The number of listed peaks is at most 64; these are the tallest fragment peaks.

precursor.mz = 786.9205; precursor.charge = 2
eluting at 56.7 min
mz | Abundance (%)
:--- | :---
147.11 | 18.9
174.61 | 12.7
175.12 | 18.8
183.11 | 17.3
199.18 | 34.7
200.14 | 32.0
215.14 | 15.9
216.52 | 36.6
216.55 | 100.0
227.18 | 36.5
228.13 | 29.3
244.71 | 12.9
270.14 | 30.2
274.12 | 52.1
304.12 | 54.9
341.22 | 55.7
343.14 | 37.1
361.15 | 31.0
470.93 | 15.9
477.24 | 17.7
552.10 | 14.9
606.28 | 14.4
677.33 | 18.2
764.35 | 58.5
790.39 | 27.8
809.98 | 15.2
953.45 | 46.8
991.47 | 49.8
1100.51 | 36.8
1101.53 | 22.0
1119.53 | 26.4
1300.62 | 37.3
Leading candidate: LLNLQNLSAESQSR (99%)
Theoretical neutral mass: 1571.8267 Da
Error: -0.2 ppm
Matched intensity: 34%
Cleavages seen: 9 of 13
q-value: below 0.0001
Taxon: Bos taurus
Neutral mass: 1571.826 Da
Peak labels: y7 at 764.35; b3 at 341.22; y9 at 991.47; b2 at 227.18; a2 at 199.18; y10 at 1119.53; y10-18 at 1101.53; y1 at 175.12; y6 at 677.33; y4 at 477.24; y5 at 606.28

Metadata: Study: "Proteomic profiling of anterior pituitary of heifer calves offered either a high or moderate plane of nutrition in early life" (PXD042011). organism=Bos taurus. The sample: material: anterior pituitary; time: 21 weeks of age. Cleaved with trypsin. How were the spectra acquired? On Q Exactive HF, using HCD.